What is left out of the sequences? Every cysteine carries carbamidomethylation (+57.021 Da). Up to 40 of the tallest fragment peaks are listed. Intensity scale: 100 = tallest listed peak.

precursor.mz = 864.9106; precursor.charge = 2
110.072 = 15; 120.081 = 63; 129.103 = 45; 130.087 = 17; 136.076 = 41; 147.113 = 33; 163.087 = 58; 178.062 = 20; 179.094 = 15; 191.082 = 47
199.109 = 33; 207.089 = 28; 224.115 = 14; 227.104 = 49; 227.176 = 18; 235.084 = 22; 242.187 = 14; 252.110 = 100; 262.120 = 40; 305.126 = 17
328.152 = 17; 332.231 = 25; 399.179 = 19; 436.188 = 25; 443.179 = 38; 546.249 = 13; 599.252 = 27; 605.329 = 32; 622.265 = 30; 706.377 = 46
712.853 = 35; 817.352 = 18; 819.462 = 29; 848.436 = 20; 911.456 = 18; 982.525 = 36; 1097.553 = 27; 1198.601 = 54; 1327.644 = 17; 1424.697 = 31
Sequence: (+43.01)-FNPETDYLTGTDGKK [near certain, 99%]
Modifications: carbamylation on the N-terminus | Precursor mass error: +3.7 ppm | Protein: Aconitate hydratase, mitochondrial (ACO2, Q99798) | Location: 507-521 | Observed mass: 1727.807 Da | Residues whose order the peaks leave open: G10-D12, G13-K14
Assigned peaks: y1 = 147.113; y3 = 332.231; y6 = 605.329; y7 = 706.377; y8 = 819.462; y9 = 982.525; y10 = 1097.553; y11 = 1198.601; y12 = 1327.644; y13 = 1424.697; y13^2+ = 712.853; b1 = 191.082; b2 = 305.126; y1-H2O = 129.103; y1-NH3 = 130.087; a1 = 163.087; internal-PE-CO = 199.109; internal-PE = 227.104; internal-PET = 328.152; internal-PETD = 443.179; F immonium = 120.081; Y immonium = 136.076

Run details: The sample was prepared from Homo sapiens. Conditions of this sample: clinical group: histologically normal; time: adult; material: heart; extract: basic reversed-phase peptide fractionation; method: basic reversed-phase fractionation, LTQ Orbitrap Velos; fraction: 18. Digestion enzyme: trypsin. Fragmentation | HCD.